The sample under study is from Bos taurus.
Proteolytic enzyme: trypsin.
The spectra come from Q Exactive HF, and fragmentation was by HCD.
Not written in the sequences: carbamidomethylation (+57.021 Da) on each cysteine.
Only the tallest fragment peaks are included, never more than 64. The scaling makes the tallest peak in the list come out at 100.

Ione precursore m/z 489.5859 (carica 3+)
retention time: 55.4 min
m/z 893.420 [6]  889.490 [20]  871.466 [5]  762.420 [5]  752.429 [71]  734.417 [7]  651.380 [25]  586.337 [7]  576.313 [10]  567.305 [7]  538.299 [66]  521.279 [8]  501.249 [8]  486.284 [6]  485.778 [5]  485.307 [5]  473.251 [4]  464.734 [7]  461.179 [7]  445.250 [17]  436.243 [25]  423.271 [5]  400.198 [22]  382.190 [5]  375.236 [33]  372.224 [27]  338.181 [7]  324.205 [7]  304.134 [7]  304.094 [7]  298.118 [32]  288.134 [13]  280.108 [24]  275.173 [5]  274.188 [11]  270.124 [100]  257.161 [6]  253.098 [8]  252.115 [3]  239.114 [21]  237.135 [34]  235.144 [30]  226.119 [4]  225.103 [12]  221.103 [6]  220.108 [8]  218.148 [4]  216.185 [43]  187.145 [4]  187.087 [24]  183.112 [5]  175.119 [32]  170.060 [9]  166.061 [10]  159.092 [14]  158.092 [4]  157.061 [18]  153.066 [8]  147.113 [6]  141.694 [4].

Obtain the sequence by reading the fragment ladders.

The precursor at m/z 489.5859 with charge 3+ has a neutral mass of 1465.736 Da.

y ions read from the C-terminal end; the starting point is water plus a proton (19.018):
y1 175.119: +156.101 = R
y2 274.188: +99.069 = V
y3 375.236: +101.048 = T
y4 538.299: +163.063 = Y
y5 651.380: +113.081 = L/I
y6 752.429: +101.049 = T
y7 889.490: +137.061 = H
From the end of the y ladder to the whole peptide (MH+): 577.25 = a gap that this step does not resolve

Combined: (577.25 Da)HTLYTVR. These steps give only the mass of each gap. Mass does not tell L from I, so L stands for either.

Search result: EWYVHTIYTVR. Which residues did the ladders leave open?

577.25 = EWYV (calculated 577.254)
Its calculated mass is 1465.735 Da, and the precursor gives 1465.736.

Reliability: near certain, 99%
Annotation: y1 = 175.119, y2 = 274.188, y3 = 375.236, y4 = 538.299, y5 = 651.380, y6 = 752.429, y7 = 889.490, y7++ = 445.250, y9++ = 576.313, y1-NH3 = 158.092, y2-NH3 = 257.161, y4-NH3 = 521.279, y6-H2O = 734.417, y7-H2O++ = 436.243, y8-H2O++ = 485.778, y9-H2O++ = 567.305, b2-H2O = 298.118, b3-H2O = 461.179, a2 = 288.134, internal-HT-H2O = 221.103, internal-VH = 237.135, internal-HT = 239.114, internal-VHT = 338.181, internal-YVH = 400.198, internal-YVHT = 501.249, imm. W = 159.092